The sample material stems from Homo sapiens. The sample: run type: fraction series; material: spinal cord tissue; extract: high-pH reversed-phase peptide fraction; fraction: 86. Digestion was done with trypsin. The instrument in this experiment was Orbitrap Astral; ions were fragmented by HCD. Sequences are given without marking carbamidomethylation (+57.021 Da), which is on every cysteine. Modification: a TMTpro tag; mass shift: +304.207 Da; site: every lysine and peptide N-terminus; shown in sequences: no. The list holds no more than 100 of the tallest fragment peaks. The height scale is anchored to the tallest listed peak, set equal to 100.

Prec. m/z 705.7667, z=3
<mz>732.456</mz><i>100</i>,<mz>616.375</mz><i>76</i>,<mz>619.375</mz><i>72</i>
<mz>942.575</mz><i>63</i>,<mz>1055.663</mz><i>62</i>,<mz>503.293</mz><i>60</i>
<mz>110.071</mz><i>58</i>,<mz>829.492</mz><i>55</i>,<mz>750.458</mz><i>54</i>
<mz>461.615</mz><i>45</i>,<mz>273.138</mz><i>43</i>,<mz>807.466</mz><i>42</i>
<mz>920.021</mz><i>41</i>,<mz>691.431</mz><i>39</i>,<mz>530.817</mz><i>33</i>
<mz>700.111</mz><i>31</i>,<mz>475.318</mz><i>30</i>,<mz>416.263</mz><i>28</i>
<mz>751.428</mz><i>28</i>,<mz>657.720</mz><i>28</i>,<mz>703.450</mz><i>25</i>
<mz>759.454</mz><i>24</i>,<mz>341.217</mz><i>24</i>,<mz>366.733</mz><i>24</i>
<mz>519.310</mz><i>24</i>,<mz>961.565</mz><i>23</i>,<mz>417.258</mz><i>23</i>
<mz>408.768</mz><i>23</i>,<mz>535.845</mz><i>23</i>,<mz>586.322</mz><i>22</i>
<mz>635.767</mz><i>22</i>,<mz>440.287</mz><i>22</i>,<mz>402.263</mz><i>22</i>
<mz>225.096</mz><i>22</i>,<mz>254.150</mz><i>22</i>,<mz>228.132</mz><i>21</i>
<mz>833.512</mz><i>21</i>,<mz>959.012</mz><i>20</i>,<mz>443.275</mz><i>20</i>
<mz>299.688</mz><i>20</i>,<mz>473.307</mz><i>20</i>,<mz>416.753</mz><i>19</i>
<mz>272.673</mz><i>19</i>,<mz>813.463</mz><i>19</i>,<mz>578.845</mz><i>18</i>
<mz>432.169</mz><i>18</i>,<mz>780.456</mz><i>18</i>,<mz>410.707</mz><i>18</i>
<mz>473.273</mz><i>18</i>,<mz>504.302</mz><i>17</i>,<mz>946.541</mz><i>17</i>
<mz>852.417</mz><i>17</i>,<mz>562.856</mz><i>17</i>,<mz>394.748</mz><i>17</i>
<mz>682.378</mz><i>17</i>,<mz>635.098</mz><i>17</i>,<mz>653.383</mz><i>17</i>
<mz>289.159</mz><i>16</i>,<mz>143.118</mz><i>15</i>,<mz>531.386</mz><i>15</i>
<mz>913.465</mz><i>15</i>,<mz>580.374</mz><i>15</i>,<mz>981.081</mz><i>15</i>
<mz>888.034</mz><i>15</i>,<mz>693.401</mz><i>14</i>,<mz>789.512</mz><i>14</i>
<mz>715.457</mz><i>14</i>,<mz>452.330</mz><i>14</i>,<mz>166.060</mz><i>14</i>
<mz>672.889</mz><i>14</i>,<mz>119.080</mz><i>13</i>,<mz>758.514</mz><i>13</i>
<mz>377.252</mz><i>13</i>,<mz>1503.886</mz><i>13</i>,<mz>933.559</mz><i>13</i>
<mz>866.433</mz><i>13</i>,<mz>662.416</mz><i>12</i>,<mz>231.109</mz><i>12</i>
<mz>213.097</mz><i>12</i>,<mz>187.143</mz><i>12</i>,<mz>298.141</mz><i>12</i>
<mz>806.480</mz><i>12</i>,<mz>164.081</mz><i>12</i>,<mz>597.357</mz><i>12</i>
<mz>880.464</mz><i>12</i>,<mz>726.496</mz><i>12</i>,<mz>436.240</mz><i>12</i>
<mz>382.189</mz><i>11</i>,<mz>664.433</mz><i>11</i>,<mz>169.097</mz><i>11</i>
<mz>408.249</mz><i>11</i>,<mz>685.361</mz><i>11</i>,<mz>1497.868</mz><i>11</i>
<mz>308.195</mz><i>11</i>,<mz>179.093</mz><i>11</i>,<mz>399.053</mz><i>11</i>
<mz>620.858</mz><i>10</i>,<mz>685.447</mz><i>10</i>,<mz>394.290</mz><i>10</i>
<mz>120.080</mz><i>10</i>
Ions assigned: 289.159 y2, 299.688 y5-H2O²⁺, 341.217 QVL internal, 440.287 VLLN internal, 475.318 b2, 503.293 y4, 616.375 y5, 619.375 b4, 715.457 y6, 732.456 b5, 829.492 y7, 833.512 b6, 942.575 y8, 961.565 b7, 1055.663 y9
ID: GLSGLTQVLLNVLTLNR (confidence 0.99)
Calculated monoisotopic mass: 2114.2748 Da | Error: +1.6 ppm | Backbone bonds with an ion: 12 of 16 | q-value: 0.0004 | Neutral mass: 2114.278 Da